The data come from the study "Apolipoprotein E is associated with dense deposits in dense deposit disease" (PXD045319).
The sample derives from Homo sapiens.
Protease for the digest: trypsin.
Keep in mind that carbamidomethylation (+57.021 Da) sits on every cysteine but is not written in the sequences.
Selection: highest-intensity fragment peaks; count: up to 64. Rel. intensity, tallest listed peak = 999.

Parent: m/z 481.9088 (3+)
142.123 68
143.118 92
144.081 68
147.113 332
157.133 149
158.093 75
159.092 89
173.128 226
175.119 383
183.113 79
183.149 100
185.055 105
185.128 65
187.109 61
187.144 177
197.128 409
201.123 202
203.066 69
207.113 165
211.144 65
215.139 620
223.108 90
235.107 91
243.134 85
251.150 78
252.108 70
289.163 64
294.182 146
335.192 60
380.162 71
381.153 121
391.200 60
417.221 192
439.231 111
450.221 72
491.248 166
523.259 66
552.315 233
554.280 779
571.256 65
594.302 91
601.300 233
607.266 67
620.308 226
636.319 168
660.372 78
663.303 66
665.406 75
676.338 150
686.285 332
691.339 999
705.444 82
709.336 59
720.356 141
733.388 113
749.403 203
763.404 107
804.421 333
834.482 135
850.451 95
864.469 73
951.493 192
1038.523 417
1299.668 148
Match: ELYSFLHHQNR [confident]
Mods: none; Precursor error: -0.6 ppm; Matched intensity: 44%; Bond coverage: 9 of 10; Protein: Uridylate-specific endoribonuclease (ENDOU, P21128); Location: 242-252; Neutral mass: 1442.705 Da; Order not shown by the fragments: E1-L2
Peak assignments: 158.093 is y1-NH3, 175.119 is y1, 207.113 is int. SF-CO, 215.139 is a2, 235.107 is int. SF, 243.134 is b2, 251.150 is int. LH, 289.163 is y2, 417.221 is y3, 554.280 is y4, 601.300 is y9²⁺, 691.339 is y5, 804.421 is y6, 951.493 is y7, 1038.523 is y8